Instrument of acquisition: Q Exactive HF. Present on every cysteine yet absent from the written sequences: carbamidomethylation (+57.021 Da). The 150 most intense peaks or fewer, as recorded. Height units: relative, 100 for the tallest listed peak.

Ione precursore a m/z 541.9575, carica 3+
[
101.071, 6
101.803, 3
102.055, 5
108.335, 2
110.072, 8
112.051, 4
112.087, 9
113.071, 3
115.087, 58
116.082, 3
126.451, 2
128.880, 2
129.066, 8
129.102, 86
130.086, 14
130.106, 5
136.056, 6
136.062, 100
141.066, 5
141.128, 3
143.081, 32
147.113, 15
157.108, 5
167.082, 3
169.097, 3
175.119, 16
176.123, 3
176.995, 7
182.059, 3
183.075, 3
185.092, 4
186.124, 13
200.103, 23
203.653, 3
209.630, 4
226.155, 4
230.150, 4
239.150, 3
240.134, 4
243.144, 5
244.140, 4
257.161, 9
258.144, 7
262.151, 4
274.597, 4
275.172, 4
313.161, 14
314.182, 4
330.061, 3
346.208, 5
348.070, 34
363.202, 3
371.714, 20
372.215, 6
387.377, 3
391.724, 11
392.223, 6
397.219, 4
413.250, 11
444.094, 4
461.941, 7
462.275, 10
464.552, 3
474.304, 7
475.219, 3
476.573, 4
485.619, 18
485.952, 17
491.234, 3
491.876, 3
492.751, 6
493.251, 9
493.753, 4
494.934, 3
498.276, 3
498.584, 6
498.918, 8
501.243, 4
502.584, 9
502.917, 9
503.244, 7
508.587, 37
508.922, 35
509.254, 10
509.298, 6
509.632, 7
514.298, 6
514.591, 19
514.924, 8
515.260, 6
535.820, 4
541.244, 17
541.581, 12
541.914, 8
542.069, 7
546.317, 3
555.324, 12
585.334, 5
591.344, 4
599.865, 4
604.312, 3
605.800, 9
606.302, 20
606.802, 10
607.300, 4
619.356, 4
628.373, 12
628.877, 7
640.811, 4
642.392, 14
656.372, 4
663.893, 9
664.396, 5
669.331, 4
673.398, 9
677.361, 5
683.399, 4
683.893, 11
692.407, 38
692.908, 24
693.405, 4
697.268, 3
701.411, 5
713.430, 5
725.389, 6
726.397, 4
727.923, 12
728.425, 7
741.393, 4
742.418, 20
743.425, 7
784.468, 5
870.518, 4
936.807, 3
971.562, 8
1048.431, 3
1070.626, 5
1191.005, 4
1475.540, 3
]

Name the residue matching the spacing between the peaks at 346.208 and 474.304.
Between the peaks lies a gap of 128.096, matching lysine (K), for which the residue mass is 128.095.

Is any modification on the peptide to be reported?
The answer is yes: phosphorylation on S10.

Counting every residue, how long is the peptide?
It has 16 residues.

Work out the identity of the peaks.
101.071,Q immonium
115.087,a(2)
129.102,y(1)-18
130.086,y(1)-17
130.106,y(1)-18 isotope
143.081,b(2)
147.113,y(1)
200.103,b(3)
257.161,y(2)-18
258.144,y(2)-17
275.172,y(2)
314.182,internal GAGK
346.208,y(3)
371.714,y(7)-98(2+)
372.215,y(7)-98(2+) isotope
474.304,y(4)
503.244,b(11)-17(2+)
509.298,parent-98(3+)
509.632,parent-98(3+) isotope
535.820,y(10)-98(2+)
555.324,b(7)
585.334,y(5)-17
599.865,y(11)-98(2+)
628.373,y(12)-98(2+)
628.877,y(12)-98(2+) isotope
656.372,b(8)
663.893,y(13)-98(2+)
664.396,y(13)-98(2+) isotope
673.398,y(6)
677.361,y(12)(2+)
692.407,y(14)-98(2+)
692.908,y(14)-98(2+) isotope
693.405,y(14)-98(2+) 2nd isotope
727.923,y(15)-98(2+)
728.425,y(15)-98(2+) isotope
741.393,y(14)(2+)
742.418,y(7)-98
743.425,y(7)-98 isotope
784.468,b(9)
870.518,y(8)-98
971.562,y(9)-98
1070.626,y(10)-98

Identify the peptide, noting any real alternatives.
AAGAGKVTKS(+79.97)AQKAQK
Confidence: firm, 99%
Other possibilities: none in contention